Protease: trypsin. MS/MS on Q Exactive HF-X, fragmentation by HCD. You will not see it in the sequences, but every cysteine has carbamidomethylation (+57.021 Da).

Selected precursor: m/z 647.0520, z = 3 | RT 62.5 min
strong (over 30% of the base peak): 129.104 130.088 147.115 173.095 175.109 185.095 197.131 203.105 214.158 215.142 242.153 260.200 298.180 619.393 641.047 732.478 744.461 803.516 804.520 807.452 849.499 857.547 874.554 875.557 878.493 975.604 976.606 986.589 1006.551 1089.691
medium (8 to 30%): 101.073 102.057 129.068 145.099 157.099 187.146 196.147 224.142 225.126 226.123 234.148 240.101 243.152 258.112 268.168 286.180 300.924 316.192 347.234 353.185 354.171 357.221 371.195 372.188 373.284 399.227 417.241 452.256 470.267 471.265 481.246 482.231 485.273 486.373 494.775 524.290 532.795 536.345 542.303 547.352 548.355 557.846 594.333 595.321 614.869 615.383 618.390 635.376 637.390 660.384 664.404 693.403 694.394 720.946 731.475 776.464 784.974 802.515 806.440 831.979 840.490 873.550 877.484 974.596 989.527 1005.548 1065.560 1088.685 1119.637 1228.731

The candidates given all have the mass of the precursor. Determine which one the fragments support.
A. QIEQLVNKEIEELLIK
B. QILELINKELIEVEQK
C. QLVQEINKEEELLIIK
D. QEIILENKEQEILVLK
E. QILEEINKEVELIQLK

Answer: A
Matches among the b and y ions: 17 for A, 3 for B, 12 for C, 5 for D and 4 for E.

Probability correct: 99%
Assignments:
- 641.047: precursor-H2O+++
- 214.158: a2
- 807.452: b7-H2O
- 129.104: y1-H2O
- 147.115: y1
- 130.088: y1-NH3
- 744.461: y6
- 242.153: b2
- 857.547: y7
- 849.499: y14++
- 986.589: y8
- 260.200: y2
- 720.946: y12++
- 614.869: y10++
- 102.057: Imm-E
- 482.231: b4-NH3
- 664.404: y11++
- 225.126: b2-NH3
- 354.171: b3-NH3
- 101.073: a1
- 594.333: b5-H2O
- 693.403: b6-H2O
- 187.146: y3++
- 371.195: b3
- 595.321: b5-NH3
- 353.185: b3-H2O
- 557.846: y9++
- 776.464: y13-NH3++
- 532.795: b9-H2O++
- 840.490: y14-H2O++
- 471.265: int VNKE
- 486.373: y4
- 470.267: int EQLV
- 1228.731: y10
- 224.142: b2-H2O
- 373.284: y3
- 481.246: b4-H2O
- 784.974: y13++